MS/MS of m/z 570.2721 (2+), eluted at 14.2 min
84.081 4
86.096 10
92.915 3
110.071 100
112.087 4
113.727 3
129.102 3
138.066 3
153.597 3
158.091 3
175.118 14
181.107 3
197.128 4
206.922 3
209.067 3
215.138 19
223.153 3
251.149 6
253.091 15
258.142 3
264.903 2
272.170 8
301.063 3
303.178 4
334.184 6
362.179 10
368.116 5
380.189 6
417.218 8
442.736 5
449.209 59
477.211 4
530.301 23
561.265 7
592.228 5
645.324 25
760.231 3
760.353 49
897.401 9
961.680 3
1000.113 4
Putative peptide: ELHDDINQR
How sure: 99%
Next best: n/a
Monoisotopic mass: 1138.5367 Da; Precursor error: -6.2 ppm; Matched intensity: 85%; Protein match: Oxygen sensor histidine kinase NreB (NITMOv2_4037, A0A0K2GHM4); Species: Nitrospira moscoviensis; Observed mass: 1138.530 Da; Residues the ladder does not order: E1-L2
Fragment ions: {"110.071": "Imm-H", "449.209": "y_7++", "760.353": "y_6", "645.324": "y_5", "530.301": "y_4", "215.138": "a_2", "253.091": "int. HD", "175.118": "y_1", "86.096": "Imm-L/I", "362.179": "b_3-H2O", "897.401": "y_7", "417.218": "y_3", "561.265": "precursor-H2O++", "380.189": "b_3", "251.149": "int. LH", "592.228": "b_5-H2O", "368.116": "int. HDD", "112.087": "Imm-R-NH3", "477.211": "b_4-H2O", "303.178": "y_2", "158.091": "y_1-NH3", "223.153": "int. LH-CO"}

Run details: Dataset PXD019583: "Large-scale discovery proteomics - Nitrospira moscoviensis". The sample derives from Nitrospira moscoviensis. Experimental condition: run type: fraction series; strain: M-1; genome: NZ_CP011801.1; material: cells; medium: NOB mineral salts medium with nitrite; setting: membrane bioreactor, steady state; extract: soluble protein fraction, high pH reversed-phase fractionated; fraction: high pH fraction 1. Digestion enzyme: trypsin. Instrument of acquisition: Q Exactive.